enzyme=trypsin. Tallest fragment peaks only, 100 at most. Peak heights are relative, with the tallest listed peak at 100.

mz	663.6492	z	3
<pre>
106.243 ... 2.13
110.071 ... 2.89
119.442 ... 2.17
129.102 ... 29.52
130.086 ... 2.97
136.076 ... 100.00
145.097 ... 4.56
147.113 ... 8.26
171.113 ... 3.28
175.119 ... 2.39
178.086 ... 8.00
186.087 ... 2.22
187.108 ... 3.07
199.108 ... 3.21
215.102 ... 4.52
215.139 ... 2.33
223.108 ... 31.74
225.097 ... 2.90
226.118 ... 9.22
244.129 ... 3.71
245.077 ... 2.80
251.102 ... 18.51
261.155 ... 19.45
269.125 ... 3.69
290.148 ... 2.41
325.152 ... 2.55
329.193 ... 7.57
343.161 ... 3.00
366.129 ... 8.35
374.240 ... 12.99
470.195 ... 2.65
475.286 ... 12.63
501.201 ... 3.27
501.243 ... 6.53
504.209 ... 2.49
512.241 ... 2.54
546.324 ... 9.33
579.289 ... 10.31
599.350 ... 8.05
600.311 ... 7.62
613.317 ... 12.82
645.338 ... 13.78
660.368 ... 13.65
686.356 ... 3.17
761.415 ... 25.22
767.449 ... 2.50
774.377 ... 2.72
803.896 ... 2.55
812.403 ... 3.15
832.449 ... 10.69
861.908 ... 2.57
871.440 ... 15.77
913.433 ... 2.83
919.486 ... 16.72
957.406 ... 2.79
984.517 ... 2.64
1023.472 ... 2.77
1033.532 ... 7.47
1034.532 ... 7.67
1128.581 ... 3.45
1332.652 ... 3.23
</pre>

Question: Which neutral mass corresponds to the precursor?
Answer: 1987.926 Da, from (m/z − 1.00728) × 3.

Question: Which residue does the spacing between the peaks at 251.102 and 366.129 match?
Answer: Difference 115.027, in line with aspartate (D) (residue mass 115.027).

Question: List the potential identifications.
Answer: {"YSDYKNNSNAATNATLNK": "very high, 99%"}

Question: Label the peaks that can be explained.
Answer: 147.113 (y1), 261.155 (y2), 374.240 (y3), 475.286 (y4), 546.324 (y5), 660.368 (y6), 761.415 (y7), 832.449 (y8), 1332.652 (y13), 812.403 (y15^2), 913.433 (y17^2), 251.102 (b2), 366.129 (b3), 129.102 (y1-H2O), 130.086 (y1-NH3), 244.129 (y2-NH3), 803.896 (y15-NH3^2), 223.108 (a2), 186.087 (internal NA), 215.139 (internal TL), 136.076 (immonium Y)

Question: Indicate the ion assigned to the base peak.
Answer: It is immonium Y at m/z 136.076: the immonium ion of tyrosine.

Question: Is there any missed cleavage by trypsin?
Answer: Missed cleavages: 1; C-terminal to K5.

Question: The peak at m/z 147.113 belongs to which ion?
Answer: The ion y1 gives the peak at m/z 147.113; it corresponds to the last residue (K), charge 1+.